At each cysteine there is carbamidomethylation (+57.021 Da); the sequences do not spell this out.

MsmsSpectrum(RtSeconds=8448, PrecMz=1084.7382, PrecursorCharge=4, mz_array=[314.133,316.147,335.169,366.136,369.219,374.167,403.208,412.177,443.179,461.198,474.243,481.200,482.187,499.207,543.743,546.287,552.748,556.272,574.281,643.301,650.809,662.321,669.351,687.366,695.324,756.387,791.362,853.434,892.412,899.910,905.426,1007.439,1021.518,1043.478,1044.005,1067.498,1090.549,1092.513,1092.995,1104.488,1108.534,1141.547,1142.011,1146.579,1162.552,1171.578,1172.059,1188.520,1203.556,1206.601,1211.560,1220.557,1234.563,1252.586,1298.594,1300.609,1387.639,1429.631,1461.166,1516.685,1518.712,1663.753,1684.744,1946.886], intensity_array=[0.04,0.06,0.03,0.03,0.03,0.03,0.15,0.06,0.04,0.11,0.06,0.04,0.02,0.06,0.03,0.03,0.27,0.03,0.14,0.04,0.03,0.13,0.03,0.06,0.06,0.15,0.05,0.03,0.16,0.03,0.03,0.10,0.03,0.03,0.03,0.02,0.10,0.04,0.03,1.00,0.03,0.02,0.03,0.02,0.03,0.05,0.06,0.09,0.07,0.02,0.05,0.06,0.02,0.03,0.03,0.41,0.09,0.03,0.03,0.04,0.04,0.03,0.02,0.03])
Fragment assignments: {"403.208": "y3", "474.243": "y4", "662.321": "y6", "791.362": "y7", "892.412": "y8", "1007.439": "y9", "1104.488": "y10", "552.748": "y10^2", "1203.556": "y11", "1300.609": "y12", "650.809": "y12^2", "1387.639": "y13", "1516.685": "y14", "899.910": "y17^2", "461.198": "b4", "574.281": "b5", "687.366": "b6", "543.743": "y10-H2O^2", "1684.744": "y16-NH3", "556.272": "b5-H2O", "669.351": "b6-H2O", "756.387": "b7-H3PO4", "853.434": "b8-H3PO4", "1021.518": "b10-H3PO4", "1188.520": "b11-H3PO4", "546.287": "a5", "314.133": "int. ESP", "374.167": "int. PFE", "412.177": "int. PGQE", "499.207": "int. PGQES"}
Best candidate: SPFEIIS[Phospho]PPAS[Phospho]PPEMTGQRVPSAPGQESPVPDTESTAPMR via the M+1 peak
Estimated probability: 0.80
Also possible: SPFEIIS[Phospho]PPASPPEMTGQRVPS[Phospho]APGQESPVPDTESTAPMR via the M+1 peak - 0.10; SPFEIIS[Phospho]PPASPPEMT[Phospho]GQRVPSAPGQESPVPDTESTAPMR via the M+1 peak - 0.05
The site of the modification is ambiguous.

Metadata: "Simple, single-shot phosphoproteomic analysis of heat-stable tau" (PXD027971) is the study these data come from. Species in the dataset: Macaca mulatta and Rattus norvegicus. The sample was digested using trypsin. Spectra from Q Exactive.